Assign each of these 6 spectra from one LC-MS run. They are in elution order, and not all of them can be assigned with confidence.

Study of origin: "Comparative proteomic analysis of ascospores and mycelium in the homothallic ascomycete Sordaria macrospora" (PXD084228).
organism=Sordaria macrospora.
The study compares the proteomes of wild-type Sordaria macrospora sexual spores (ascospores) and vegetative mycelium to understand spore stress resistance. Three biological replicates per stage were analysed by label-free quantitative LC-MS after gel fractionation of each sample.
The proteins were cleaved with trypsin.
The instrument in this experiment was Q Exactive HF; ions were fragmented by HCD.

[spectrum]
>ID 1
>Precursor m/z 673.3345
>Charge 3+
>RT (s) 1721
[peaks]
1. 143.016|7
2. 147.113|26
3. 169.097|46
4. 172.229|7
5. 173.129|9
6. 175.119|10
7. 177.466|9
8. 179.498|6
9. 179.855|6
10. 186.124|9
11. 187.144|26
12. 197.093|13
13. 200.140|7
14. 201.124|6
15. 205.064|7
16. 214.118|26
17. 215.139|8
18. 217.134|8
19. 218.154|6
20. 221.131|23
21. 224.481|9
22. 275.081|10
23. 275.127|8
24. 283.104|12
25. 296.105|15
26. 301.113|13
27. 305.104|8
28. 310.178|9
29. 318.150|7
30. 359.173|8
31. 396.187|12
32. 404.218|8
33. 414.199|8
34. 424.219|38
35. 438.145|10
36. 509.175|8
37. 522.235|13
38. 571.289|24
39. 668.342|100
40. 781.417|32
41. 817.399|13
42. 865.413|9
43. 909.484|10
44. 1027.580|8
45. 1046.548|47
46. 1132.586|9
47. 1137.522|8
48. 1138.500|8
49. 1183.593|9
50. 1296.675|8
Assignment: VNC[+57.0215]YNALHHQLPFGGYK
Conf.: 99%
Assigned peaks: 147.113 (y1+) | 186.124 (a2+) | 197.093 (b2-NH3+) | 214.118 (b2+) | 275.081 (NC[+57.0215] internal) | 275.127 (HH internal) | 310.178 (y2+) | 359.173 (PFGG internal) | 424.219 (y4+) | 438.145 (NC[+57.0215]Y internal) | 522.235 (PFGGY internal) | 571.289 (y5+) | 668.342 (y6+) | 781.417 (y7+) | 817.399 (b14-H2O++) | 909.484 (y8+) | 1046.548 (y9+) | 1183.593 (y10+) | 1296.675 (y11+)

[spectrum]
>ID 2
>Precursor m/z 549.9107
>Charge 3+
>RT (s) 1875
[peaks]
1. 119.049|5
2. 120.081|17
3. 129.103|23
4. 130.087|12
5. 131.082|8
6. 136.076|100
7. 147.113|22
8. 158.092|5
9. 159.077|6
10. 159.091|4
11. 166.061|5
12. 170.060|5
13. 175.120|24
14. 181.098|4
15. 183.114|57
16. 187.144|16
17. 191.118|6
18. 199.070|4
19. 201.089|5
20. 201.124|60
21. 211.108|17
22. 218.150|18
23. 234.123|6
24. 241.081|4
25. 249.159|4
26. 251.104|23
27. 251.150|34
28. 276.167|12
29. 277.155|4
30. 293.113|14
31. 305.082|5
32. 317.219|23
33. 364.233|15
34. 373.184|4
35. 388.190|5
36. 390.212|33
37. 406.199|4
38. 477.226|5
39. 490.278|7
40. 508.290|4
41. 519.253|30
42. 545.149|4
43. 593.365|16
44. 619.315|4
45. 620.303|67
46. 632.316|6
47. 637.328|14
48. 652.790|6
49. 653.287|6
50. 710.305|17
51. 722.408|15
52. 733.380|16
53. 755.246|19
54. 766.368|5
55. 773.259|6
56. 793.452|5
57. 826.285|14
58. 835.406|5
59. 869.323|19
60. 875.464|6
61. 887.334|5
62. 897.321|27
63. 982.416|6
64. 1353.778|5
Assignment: EVDYEDAALTENTR with a sodium ion in place of a proton (+21.982 Da) (unlocalised)
Conf.: 90%
Assigned peaks: 136.076 (imm(Y)) | 158.092 (y1-NH3+) | 175.120 (y1+) | 201.124 (a2+) | 211.108 (b2-H2O+) | 276.167 (y2+) | 373.184 (y3-NH3+) | 390.212 (y3+) | 519.253 (y4+) | 545.149 (DYE[+21.9819]D internal) | 620.303 (y5+) | 652.790 (y11++) | 653.287 (y11++ iso1) | 710.305 (y12++) | 733.380 (y6+) | 755.246 (b6-H2O+) | 773.259 (b6+) | 826.285 (b7-H2O+) | 875.464 (y8+) | 897.321 (b8-H2O+)

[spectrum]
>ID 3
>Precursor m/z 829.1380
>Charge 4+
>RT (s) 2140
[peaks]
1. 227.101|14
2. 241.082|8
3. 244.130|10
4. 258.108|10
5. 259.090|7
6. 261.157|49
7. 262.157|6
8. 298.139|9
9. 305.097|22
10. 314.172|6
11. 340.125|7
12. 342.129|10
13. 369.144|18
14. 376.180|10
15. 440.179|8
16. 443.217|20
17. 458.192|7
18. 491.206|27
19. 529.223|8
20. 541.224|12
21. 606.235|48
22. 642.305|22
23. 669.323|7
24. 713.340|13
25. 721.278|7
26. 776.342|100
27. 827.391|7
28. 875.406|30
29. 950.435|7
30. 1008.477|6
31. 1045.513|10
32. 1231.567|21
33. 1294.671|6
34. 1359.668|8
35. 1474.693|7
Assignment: LAEEQAANNQEVDPEAQDKGEGLVGIDDDNK as its M+2 isotope
Conf.: 80%
Lower-ranked matches: LAEEQAANN[+0.9840]QEVDPEAQDKGEGLVGIDDDNK as its M+1 isotope, 10%
Assigned peaks for the first candidate: 227.101 (PE internal) | 241.082 (EE-H2O internal) | 244.130 (y2-NH3+) | 258.108 (EQ internal) | 259.090 (EE internal) | 261.157 (y2+) | 298.139 (PEA internal) | 314.172 (b3+) | 342.129 (DPE internal) | 376.180 (y3+) | 443.217 (b4+) | 491.206 (y4+) | 541.224 (PEAQD internal) | 606.235 (y5+) | 642.305 (b6+) | 713.340 (b7+) | 776.342 (y7+) | 827.391 (b8+) | 875.406 (y8+) | 950.435 (y18++) | 1045.513 (y10+) | 1231.567 (y12+) | 1359.668 (y13+) | 1474.693 (y14+)

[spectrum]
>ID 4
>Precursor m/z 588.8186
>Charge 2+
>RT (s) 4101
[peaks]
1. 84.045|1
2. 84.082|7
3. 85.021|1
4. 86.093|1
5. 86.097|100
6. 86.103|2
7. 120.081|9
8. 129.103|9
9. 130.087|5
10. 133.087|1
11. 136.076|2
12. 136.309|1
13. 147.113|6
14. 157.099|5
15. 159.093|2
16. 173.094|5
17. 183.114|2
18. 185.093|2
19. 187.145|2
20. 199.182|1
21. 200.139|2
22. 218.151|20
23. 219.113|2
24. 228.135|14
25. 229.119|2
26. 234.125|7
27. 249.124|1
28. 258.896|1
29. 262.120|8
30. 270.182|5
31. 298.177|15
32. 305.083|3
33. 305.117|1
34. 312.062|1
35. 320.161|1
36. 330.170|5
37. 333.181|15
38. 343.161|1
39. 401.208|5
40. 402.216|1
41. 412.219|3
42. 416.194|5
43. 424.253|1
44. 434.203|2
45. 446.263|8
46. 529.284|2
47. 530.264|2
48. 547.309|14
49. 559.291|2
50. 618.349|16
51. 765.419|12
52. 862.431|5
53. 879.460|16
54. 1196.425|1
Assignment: [+27.9949]-GVINFATIDAK
Conf.: 85%
Assigned peaks: 84.082 (imm(K-NH3)) | 86.097 (imm(L/I)) | 120.081 (imm(F)) | 129.103 (y1-H2O+) | 130.087 (y1-NH3+) | 147.113 (y1+) | 157.099 (a2+) | 173.094 (AT internal) | 185.093 (b2+) | 200.139 (y2-H2O+) | 218.151 (y2+) | 219.113 (FA internal) | 228.135 (IN internal) | 229.119 (ID internal) | 234.125 (NF-CO internal) | 262.120 (NF internal) | 270.182 (a3+) | 298.177 (b3+) | 320.161 (FAT internal) | 330.170 (TID internal) | 333.181 (y3+) | 401.208 (ATID internal) | 412.219 (b4+) | 434.203 (NFAT internal) | 446.263 (y4+) | 547.309 (y5+) | 559.291 (b5+) | 618.349 (y6+) | 765.419 (y7+) | 862.431 (y8-NH3+) | 879.460 (y8+)

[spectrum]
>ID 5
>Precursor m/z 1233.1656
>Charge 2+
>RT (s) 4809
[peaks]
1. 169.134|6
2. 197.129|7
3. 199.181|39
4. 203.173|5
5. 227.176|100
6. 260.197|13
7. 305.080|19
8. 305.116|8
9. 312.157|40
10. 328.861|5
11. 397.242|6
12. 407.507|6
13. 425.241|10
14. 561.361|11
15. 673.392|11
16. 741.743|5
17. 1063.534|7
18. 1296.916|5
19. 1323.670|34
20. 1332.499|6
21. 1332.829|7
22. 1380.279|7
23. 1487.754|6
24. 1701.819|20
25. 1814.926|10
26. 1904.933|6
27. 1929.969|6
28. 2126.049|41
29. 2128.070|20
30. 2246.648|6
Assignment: ILIPVDLSQYPSNEELASTLLK with a sodium ion in place of a proton (+21.982 Da); the site is not settled
Conf.: 40%
Assigned peaks: 169.134 (PV-CO internal) | 197.129 (PV internal) | 199.181 (a2+) | 227.176 (b2+) | 260.197 (y2+) | 312.157 (PVD internal) | 425.241 (IPVD internal) | 561.361 (y5+) | 1063.534 (y19++) | 1323.670 (y12+) | 1701.819 (y15+) | 1814.926 (y16+) | 1904.933 (b17+) | 1929.969 (y17+) | 2126.049 (y19+)

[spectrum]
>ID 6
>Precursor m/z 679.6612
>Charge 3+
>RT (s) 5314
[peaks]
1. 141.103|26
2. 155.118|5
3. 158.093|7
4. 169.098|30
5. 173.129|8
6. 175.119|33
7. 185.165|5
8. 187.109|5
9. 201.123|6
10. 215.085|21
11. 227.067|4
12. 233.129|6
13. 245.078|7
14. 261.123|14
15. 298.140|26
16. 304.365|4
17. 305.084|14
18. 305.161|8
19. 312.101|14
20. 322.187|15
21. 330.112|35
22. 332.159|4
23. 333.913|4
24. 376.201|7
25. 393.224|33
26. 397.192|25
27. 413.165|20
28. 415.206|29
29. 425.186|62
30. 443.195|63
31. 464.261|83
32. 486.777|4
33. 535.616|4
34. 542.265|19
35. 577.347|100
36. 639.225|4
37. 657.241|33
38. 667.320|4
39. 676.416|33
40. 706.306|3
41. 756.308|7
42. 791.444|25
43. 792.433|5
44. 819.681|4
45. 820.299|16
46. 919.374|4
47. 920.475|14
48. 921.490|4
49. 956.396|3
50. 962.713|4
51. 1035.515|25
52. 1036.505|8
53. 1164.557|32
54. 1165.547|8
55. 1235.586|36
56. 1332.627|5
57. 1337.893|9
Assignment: C[+39.9949]VSLVYPAEDEDVIAAFR
Conf.: 70%
Assigned peaks: 141.103 (PA-CO internal) | 158.093 (y1-NH3+) | 169.098 (PA internal) | 173.129 (SL-CO internal) | 175.119 (y1+) | 187.109 (VS internal) | 201.123 (SL internal) | 215.085 (a2+) | 227.067 (ED-H2O internal) | 233.129 (YP-CO internal) | 245.078 (ED internal) | 261.123 (YP internal) | 298.140 (PAE internal) | 305.161 (y2-NH3+) | 312.101 (b3-H2O+) | 322.187 (y2+) | 330.112 (b3+) | 332.159 (YPA internal) | 376.201 (y3-NH3+) | 393.224 (y3+) | 413.165 (PAED internal) | 425.186 (b4-H2O+) | 443.195 (b4+) | 464.261 (y4+) | 542.265 (b5+) | 577.347 (y5+) | 657.241 (PAEDED internal) | 676.416 (y6+) | 791.444 (y7+) | 920.475 (y8+) | 1035.515 (y9+) | 1164.557 (y10+) | 1235.586 (y11+) | 1332.627 (y12+)